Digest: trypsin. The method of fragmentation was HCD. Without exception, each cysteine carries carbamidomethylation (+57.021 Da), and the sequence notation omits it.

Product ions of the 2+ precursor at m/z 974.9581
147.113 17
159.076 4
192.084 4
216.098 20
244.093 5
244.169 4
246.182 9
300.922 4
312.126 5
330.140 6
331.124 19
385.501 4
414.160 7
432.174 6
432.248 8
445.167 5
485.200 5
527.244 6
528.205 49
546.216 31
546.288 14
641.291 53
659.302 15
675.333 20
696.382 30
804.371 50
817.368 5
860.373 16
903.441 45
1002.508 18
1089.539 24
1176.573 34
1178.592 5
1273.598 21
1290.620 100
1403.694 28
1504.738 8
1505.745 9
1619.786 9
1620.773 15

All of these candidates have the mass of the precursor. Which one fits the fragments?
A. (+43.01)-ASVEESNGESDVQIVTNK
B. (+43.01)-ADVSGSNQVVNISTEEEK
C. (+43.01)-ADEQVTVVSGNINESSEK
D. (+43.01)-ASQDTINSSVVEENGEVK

Choice D ((+43.01)-ASQDTINSSVVEENGEVK). b and y ions matched to peaks: 1 for A, 2 for B, 1 for C and 19 for D.

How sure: 99%
Fragment assignments:
mz,ion
147.113,y1
216.098,int. SQ
244.093,int. QD
246.182,y2
312.126,b3-18
330.140,b3
331.124,int. SQD
432.174,int. SQDT
432.248,y4
445.167,b4
528.205,b5-18
546.216,b5
546.288,y5
641.291,b6-18
659.302,b6
675.333,y6
804.371,y7
860.373,b8
903.441,y8
1002.508,y9
1089.539,y10
1176.573,y11
1273.598,y12-17
1290.620,y12
1403.694,y13
1504.738,y14
1505.745,y14 13C
1619.786,y15